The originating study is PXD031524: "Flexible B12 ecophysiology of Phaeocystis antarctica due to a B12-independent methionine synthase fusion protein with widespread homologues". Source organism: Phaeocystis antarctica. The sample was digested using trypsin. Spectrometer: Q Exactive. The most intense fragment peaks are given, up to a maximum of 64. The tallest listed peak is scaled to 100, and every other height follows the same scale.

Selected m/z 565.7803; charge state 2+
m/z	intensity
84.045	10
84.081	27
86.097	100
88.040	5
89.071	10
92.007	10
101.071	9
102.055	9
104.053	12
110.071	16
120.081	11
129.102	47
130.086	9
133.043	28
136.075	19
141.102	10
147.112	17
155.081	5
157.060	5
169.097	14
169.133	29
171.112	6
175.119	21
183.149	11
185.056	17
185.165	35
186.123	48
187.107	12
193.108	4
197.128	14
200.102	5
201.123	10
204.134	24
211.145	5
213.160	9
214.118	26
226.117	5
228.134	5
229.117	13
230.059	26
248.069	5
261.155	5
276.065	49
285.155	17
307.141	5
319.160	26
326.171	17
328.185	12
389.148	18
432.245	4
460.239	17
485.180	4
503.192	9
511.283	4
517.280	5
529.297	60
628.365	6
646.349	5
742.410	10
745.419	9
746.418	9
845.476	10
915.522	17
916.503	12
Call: C[Carbamidomethyl]DLNVPLDGK - 99%
Elemental formula: C47H79N13O17S
Precursor mass error: +2.0 ppm
Intensity explained: 51%
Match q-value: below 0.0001
From protein: Phosphoglycerate kinase (PANT1444_LOCUS16923, A0A7S0F4H3)
Order taken from the database: C1-D2
Ion assignments: 147.112: y1 +K | 204.134: y2 +G | 319.160: y3 +D | 432.245: y4 +L | 529.297: y5 +P | 628.365: y6 +V | 742.410: y7 +N | 276.065: b2 +C[Carbamidomethyl]D | 389.148: b3 +L | 503.192: b4 +N | 129.102: y1-H2O | 130.086: y1-NH3 | 186.123: y2-H2O | 187.107: y2-NH3 | 511.283: y5-H2O | 485.180: b4-H2O | 133.043: a1 | 248.069: a2 | 326.171: internal PLD | 84.081: imm K-NH3 | 86.097: imm L/I | 88.040: imm D